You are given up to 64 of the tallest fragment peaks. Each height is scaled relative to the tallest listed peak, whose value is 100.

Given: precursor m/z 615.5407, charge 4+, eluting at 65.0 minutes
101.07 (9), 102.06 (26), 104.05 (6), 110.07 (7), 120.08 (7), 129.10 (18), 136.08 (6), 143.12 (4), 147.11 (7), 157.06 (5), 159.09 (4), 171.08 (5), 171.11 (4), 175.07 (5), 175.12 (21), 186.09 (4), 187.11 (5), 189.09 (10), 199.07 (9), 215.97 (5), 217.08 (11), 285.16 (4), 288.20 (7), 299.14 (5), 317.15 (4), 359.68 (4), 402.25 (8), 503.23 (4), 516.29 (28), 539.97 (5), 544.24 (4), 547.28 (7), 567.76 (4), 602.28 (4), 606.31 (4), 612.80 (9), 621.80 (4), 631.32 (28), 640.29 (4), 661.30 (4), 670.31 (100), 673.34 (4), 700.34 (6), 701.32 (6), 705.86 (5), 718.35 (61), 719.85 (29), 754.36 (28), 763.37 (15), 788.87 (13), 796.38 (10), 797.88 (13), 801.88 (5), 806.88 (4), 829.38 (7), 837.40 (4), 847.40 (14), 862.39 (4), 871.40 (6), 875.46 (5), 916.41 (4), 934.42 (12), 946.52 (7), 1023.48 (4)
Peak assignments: 175.12: y1, 288.20: y2, 402.25: y3, 516.29: y4, 631.32: y5, 718.35: y6, 359.68: y6^2, 847.40: y7, 934.42: y8, 189.09: b2, 317.15: b3, 503.23: b4, 640.29: b5, 796.38: b6, 547.28: b9^2, 612.80: b10^2, 670.31: b11^2, 719.85: b12^2, 763.37: b13^2, 806.88: b14^2, 871.40: b15^2, 700.34: y6-H2O, 701.32: y6-NH3, 829.38: y7-H2O, 916.41: y8-H2O, 171.08: b2-H2O, 299.14: b3-H2O, 754.36: b13-H2O^2, 797.88: b14-H2O^2, 862.39: b15-H2O^2, 157.06: int(SS-H2O), 175.07: int(SS), 187.11: int(VS), 199.07: int(SE-H2O), 217.08: int(SE), 544.24: int(PSLMD), 101.07: immonium Q, 102.06: immonium E, 104.05: immonium M, 110.07: immonium H, 159.09: immonium W
Candidates:
* STQWHRPSLMDVSSESDNNIR (0.99)
Mods: none | Calculated mass: 2458.1295 Da | Explained intensity: 81% | From protein: E3 ubiquitin-protein ligase NEDD4-like (Nedd4l, Q8CFI0) | Location: 246-266 | Species: Mus musculus | Measured neutral mass: 2458.134 Da | Order taken from the database: S1-T2, P7-L9

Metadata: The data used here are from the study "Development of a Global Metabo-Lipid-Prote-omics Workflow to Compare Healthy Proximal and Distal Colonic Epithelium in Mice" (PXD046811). Source organism: Mus musculus. Digestion: trypsin. Instrument: Q Exactive HF-X; fragmentation: HCD.